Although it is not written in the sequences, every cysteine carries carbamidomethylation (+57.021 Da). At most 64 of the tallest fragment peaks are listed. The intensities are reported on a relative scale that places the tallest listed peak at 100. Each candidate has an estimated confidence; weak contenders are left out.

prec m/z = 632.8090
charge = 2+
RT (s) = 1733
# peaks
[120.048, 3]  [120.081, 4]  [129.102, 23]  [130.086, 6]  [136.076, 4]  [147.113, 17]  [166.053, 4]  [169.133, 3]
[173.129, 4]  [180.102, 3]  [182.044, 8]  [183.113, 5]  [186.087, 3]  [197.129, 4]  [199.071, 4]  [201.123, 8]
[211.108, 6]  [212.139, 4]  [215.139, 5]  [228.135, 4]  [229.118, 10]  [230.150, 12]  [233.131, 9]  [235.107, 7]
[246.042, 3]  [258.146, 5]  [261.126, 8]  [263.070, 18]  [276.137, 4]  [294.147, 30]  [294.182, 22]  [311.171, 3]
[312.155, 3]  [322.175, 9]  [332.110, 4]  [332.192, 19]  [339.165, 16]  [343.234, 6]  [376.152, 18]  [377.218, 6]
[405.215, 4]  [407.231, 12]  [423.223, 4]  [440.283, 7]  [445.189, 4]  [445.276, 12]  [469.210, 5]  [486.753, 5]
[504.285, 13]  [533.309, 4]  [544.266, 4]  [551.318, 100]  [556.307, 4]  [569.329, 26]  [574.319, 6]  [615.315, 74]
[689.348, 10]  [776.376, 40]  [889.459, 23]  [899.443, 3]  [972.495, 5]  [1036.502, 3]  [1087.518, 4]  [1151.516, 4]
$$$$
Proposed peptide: LDM(+15.99)LSDELGQK (confident, 99%)
Mods: oxidation on M3
Chemical formula: C52H89N13O21S
Calculated monoisotopic mass: 1263.6017 Da
Explained intensity: 33%
Bond coverage: 9 of 10
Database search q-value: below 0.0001
Neutral mass: 1263.603 Da
Peak identities: y1-H2O+ = 129.102 | y1-NH3+ = 130.086 | y1+ = 147.113 | a2+ = 201.123 | b2-H2O+ = 211.108 | b2+ = 229.118 | y2-NH3+ = 258.146 | b3-CH4SO+ = 312.155 | internal-SDE = 332.110 | y3+ = 332.192 | b3+ = 376.152 | internal-LSDE = 445.189 | y4+ = 445.276 | y5-H2O+ = 556.307 | y5+ = 574.319 | y6+ = 689.348 | y7+ = 776.376 | y8+ = 889.459 | y9-CH4SO+ = 972.495 | y9+ = 1036.502 | y10-CH4SO+ = 1087.518 | y10+ = 1151.516

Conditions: Proteins were subjected to digestion with trypsin. The measurements used Q Exactive as the mass spectrometer and HCD for fragmentation.